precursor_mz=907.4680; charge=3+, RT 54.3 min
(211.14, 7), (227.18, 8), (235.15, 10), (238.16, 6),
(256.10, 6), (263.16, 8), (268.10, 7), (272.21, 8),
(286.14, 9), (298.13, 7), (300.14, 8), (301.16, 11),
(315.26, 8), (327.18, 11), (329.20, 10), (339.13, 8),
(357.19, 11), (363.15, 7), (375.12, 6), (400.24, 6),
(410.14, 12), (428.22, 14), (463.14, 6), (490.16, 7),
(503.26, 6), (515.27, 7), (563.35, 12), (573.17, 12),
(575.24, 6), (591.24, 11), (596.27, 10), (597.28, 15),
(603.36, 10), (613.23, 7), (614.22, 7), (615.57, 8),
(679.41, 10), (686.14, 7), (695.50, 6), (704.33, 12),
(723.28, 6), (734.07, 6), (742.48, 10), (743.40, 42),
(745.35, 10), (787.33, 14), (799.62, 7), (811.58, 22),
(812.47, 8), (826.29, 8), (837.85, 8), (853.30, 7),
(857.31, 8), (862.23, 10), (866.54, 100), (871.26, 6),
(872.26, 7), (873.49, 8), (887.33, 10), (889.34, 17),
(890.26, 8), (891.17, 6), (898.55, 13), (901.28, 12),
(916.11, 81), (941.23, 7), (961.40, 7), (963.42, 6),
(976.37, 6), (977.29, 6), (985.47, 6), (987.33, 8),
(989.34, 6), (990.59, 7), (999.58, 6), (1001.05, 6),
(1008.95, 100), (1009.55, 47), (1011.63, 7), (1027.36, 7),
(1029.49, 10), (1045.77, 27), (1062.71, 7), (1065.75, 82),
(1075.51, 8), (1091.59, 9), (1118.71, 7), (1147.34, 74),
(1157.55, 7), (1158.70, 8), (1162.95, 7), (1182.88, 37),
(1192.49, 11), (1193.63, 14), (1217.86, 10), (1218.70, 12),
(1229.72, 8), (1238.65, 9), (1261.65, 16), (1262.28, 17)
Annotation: 743.40 is y6; 1029.49 is y9; 1158.70 is y10; 1229.72 is y11; 615.57 is y11++; 723.28 is y13++; 787.33 is y15++; 866.54 is y17++; 916.11 is y18++; 1008.95 is y19++; 1065.75 is y20++; 1147.34 is y21++; 1182.88 is y22++; 1261.65 is y24++; 286.14 is b3; 357.19 is b4; 428.22 is b5; 591.24 is b6; 704.33 is b7; 1011.63 is y9-H2O; 268.10 is b3-H2O; 339.13 is b4-H2O; 410.14 is b5-H2O; 573.17 is b6-H2O; 329.20 is a4
Peptide matches: {"TPSAAYLWVGTGASEAEKTGAQE(me)LLR": "55%", "TPSAAYLWVGTGASEAEK(me)TGAQELLR": "25%", "none of these": "20%"}

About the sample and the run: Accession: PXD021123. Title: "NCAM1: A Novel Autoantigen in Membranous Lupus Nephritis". Species sampled: Homo sapiens. Enzyme used for proteolysis: trypsin. Mass spectrometer: Orbitrap Fusion Lumos. Low-resolution MS/MS; allow 0.5 m/z on fragment masses.